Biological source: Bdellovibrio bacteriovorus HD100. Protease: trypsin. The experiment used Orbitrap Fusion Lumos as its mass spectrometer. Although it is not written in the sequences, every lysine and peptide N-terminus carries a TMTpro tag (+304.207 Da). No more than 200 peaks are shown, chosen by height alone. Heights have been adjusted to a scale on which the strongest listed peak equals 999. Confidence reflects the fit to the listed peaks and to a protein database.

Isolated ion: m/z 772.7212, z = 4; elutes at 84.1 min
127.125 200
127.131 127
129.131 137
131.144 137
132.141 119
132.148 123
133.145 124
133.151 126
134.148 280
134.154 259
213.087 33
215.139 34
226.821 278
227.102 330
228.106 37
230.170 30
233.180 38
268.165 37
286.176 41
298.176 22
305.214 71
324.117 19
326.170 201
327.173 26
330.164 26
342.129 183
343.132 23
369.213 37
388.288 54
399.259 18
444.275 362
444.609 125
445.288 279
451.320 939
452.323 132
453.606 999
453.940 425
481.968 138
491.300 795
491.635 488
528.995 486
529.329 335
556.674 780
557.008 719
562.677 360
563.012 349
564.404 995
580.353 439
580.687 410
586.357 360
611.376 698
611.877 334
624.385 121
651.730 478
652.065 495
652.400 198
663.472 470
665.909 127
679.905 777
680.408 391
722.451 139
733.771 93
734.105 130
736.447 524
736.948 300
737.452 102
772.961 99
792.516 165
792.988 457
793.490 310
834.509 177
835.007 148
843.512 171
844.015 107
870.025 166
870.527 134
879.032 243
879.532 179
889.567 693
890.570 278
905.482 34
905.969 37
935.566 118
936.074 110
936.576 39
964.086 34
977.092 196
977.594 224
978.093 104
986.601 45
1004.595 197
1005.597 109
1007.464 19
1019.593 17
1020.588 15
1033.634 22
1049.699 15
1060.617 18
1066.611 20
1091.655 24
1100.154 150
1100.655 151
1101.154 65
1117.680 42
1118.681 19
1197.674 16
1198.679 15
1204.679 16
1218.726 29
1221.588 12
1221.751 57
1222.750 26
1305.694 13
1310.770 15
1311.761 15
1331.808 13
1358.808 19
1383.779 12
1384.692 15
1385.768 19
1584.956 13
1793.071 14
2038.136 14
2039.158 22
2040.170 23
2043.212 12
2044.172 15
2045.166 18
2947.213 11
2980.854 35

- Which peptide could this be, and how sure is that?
  VKVNGDHLITALTIDPEVLK
Probability: 0.99

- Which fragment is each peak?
  reporter 127.125, reporter 127.131, reporter 129.131, reporter 131.144, reporter 132.141, reporter 132.148, reporter 133.145, reporter 133.151, reporter 134.148, reporter 134.154, internal DP 213.087, internal IT 215.139, internal PE 227.102, internal PE isotope 228.106, internal ITA-H2O 268.165, internal ITA 286.176, intact tag 305.214, internal DPE-H2O 324.117, internal IDP 326.170, internal IDP isotope 327.173, internal TID 330.164, internal DPE 342.129, internal DPE isotope 343.132, internal LITA 399.259, y5²⁺ 445.288, y1 451.320, y1 isotope 452.323, b7³⁺ 453.606, b7³⁺ isotope 453.940, b8³⁺ 491.300, b8³⁺ isotope 491.635, b9³⁺ 528.995, b9³⁺ isotope 529.329, b10³⁺ 562.677, b10³⁺ isotope 563.012, y2 564.404, b11³⁺ 586.357, b6²⁺ 611.376, b6²⁺ isotope 611.877, y3 663.472, b7²⁺ 679.905, b7²⁺ isotope 680.408, b15³⁺ 733.771, b15³⁺ isotope 734.105, b8²⁺ 736.447, b8²⁺ isotope 736.948, b8²⁺ 2nd isotope 737.452, y4 792.516, b9²⁺ 792.988, b9²⁺ isotope 793.490, b10-H2O²⁺ 834.509, b10-H2O²⁺ isotope 835.007, b10²⁺ 843.512, b10²⁺ isotope 844.015, b11-H2O²⁺ 870.025, b11-H2O²⁺ isotope 870.527, b11²⁺ 879.032, b11²⁺ isotope 879.532, y5 889.567, y5 isotope 890.570, b12²⁺ 935.566, b12²⁺ isotope 936.074, b12²⁺ 2nd isotope 936.576, b13-H2O²⁺ 977.092, b13-H2O²⁺ isotope 977.594, b13-H2O²⁺ 2nd isotope 978.093, y6 1004.595, y6 isotope 1005.597, b14-H2O²⁺ 1033.634, b4 1049.699, b15²⁺ 1100.154, b15²⁺ isotope 1100.655, b15²⁺ 2nd isotope 1101.154, y7 1117.680, y7 isotope 1118.681, b17-NH3²⁺ 1204.679, y8 1218.726, b6 1221.751, b6 isotope 1222.750, b19-NH3²⁺ 1310.770, y9 1331.808, b7 1358.808, y16 2039.158, y16 isotope 2040.170

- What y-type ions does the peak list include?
  y1, y2, y3, y4, y5, y6, y7, y8, y9 and y16.